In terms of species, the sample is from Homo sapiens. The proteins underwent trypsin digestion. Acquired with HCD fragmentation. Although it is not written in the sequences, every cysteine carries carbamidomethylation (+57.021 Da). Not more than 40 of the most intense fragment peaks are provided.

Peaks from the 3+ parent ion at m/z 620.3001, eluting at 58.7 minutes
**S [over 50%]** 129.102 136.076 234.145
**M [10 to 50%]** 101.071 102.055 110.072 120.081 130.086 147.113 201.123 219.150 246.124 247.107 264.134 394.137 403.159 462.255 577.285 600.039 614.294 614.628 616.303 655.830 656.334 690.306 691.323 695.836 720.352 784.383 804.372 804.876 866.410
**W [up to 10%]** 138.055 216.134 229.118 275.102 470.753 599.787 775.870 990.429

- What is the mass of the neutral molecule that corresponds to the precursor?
  The expression (m/z − 1.00728) × 3 evaluates to 1857.878 Da.

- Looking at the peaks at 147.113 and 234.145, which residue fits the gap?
  Spacing 87.032 -> serine (S), residue mass 87.032.

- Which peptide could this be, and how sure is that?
  QYQEARETYLDLDSK (confidence 99%)

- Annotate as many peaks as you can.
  [(136.076, "imm(Y)"), (234.145, "y2"), (129.102, "y1-H2O"), (614.628, "prec-NH3³⁺"), (147.113, "y1"), (614.294, "prec-H2O³⁺"), (784.383, "y13²⁺"), (101.071, "a1"), (804.876, "b13-H2O²⁺ 13C"), (577.285, "y5"), (720.352, "y12²⁺"), (130.086, "y1-NH3"), (804.372, "b13-H2O²⁺"), (656.334, "y11²⁺ 13C"), (264.134, "a2"), (201.123, "internal LD-CO"), (102.055, "imm(E)"), (462.255, "y4"), (655.830, "y11²⁺"), (403.159, "b3-NH3"), (216.134, "y2-H2O"), (275.102, "b2-NH3"), (775.870, "y13-NH3²⁺"), (229.118, "internal LD")]

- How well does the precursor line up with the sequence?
  By calculation the m/z is 620.2988, which means an error of +2.1 ppm.

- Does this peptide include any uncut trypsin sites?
  1 missed: after R6.

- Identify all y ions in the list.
  y1, y2, y4, y5, y11, y12 and y13.